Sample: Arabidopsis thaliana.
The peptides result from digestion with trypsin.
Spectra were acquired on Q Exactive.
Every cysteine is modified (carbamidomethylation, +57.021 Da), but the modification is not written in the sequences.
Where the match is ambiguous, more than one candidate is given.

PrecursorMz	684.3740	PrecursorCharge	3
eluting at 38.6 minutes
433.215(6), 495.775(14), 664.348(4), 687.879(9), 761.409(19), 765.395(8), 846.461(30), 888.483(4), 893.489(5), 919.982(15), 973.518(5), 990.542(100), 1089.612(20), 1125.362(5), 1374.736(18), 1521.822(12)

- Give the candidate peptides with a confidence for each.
  IVM[+15.9949]GLFGEVVPKTVENFR
P(correct): 0.99
Not ruled out: none

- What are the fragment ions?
  495.78  y8++
664.35  y5
687.88  y12++
761.41  y13++
765.40  y6
846.46  y15++
893.49  y7
919.98  y16++
973.52  y8-NH3
990.54  y8
1089.61  y9
1374.74  y12
1521.82  y13

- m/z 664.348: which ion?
  m/z 664.348 represents y5, namely the last 5 residues (VENFR), charge 1+.

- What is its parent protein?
  Peptidyl-prolyl cis-trans isomerase CYP20-3, chloroplastic (CYP20-3, P34791), residues 111 to 128 (other genes whose proteins hold it: 2).

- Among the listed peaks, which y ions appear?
  y5, y6, y7, y8, y9, y12, y13, y15 and y16.

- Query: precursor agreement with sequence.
  The mass error is +3.9 ppm, as the calculated m/z is 684.3713.